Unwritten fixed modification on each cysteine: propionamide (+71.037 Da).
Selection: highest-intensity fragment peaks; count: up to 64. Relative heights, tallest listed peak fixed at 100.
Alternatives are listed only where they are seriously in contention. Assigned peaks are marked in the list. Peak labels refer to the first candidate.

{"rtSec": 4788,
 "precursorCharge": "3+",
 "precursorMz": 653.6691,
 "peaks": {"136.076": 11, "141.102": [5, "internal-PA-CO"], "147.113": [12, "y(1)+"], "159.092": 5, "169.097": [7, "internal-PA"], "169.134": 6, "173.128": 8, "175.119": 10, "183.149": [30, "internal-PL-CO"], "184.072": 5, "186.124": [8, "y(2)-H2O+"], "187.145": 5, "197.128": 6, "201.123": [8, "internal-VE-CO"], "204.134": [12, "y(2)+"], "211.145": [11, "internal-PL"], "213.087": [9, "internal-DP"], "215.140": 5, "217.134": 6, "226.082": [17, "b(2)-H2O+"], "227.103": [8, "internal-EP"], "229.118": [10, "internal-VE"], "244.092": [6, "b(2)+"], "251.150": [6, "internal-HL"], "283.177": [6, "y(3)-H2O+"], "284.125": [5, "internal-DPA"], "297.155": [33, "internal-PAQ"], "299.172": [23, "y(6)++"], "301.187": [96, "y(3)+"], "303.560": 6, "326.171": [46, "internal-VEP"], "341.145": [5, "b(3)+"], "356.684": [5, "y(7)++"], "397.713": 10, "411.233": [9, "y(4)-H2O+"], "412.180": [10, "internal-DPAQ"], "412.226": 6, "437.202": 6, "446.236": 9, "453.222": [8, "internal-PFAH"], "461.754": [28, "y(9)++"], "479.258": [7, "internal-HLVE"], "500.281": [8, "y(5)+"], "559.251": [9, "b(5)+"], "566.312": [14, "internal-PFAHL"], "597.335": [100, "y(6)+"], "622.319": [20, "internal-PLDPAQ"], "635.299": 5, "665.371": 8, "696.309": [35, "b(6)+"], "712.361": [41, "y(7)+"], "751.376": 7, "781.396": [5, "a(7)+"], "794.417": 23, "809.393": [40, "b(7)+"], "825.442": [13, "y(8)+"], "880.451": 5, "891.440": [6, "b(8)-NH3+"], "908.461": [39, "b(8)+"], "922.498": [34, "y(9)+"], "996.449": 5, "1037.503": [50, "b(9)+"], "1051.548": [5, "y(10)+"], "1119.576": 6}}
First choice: (ac)-SNPFAHLVEPLDPAQPGK
Chance of being right: 0.99
Modifications: acetylation on the N-terminus; Chemical formula: C89H135N23O27; Monoisotopic mass: 1957.9898 Da; Mass error: -2.2 ppm; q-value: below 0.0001; Protein: Cytoplasmic aconitate hydratase (ACO1, Q0VCU1); Location: 2-19; Organism: Bos taurus; Measured neutral mass: 1957.985 Da

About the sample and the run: The sample material stems from Bos taurus. The sample was digested using trypsin. Which instrument? Q Exactive HF.